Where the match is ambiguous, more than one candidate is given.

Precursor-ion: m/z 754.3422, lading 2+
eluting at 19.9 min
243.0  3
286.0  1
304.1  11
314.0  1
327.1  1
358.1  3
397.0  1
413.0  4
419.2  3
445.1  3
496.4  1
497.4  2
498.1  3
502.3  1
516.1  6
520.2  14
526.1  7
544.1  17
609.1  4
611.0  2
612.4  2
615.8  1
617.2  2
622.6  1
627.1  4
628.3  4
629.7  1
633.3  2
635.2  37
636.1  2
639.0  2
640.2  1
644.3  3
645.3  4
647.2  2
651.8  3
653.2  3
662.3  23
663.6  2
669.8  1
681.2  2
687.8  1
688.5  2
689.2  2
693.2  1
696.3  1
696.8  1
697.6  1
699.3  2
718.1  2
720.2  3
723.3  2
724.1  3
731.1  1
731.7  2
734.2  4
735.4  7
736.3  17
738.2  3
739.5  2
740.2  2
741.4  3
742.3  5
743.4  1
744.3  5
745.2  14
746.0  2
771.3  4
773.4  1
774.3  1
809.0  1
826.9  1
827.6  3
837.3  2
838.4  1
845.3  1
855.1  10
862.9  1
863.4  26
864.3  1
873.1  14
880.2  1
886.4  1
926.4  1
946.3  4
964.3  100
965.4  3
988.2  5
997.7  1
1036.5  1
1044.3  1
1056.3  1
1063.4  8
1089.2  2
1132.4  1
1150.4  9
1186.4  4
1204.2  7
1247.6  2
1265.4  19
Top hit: IEDSVTDIDTDER [99%]
Modified residues: none
Theoretical neutral mass: 1506.6686 Da
Precursor mass error: +0.9 ppm
Share of listed intensity explained: 66%
Protein match: NADH dehydrogenase (yjlD, Q9HR27)
Organism: Halobacterium salinarum
Peptide ends: one end was not made by the enzyme
Peak identities: 243.0 [b2] | 304.1 [y2] | 358.1 [b3] | 419.2 [y3] | 445.1 [b4] | 516.1 [a5] | 520.2 [y4] | 526.1 [b5-18] | 544.1 [b5] | 627.1 [b6-18] | 635.2 [y5] | 636.1 [y5 iso1] | 645.3 [b6] | 742.3 [b7-18] | 743.4 [b7-18 iso1] | 745.2 [parent-18^2+] | 855.1 [b8-18] | 863.4 [y7] | 864.3 [y7 iso1] | 873.1 [b8] | 946.3 [y8-18] | 964.3 [y8] | 965.4 [y8 iso1] | 988.2 [b9] | 1063.4 [y9] | 1150.4 [y10] | 1186.4 [b11-18] | 1204.2 [b11] | 1265.4 [y11]

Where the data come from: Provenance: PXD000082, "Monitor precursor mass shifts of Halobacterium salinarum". Species in the dataset: Halobacterium salinarum and Homo sapiens. Sample details: strain: NRC-1; material: gas vesicle-depleted cell lysate; medium: complex Halobacterium medium with trace metals (CM+). Digestion enzyme: trypsin. Instrument and fragmentation method: LTQ Orbitrap, CID. The fragment scans are low resolution (about ±0.5 m/z).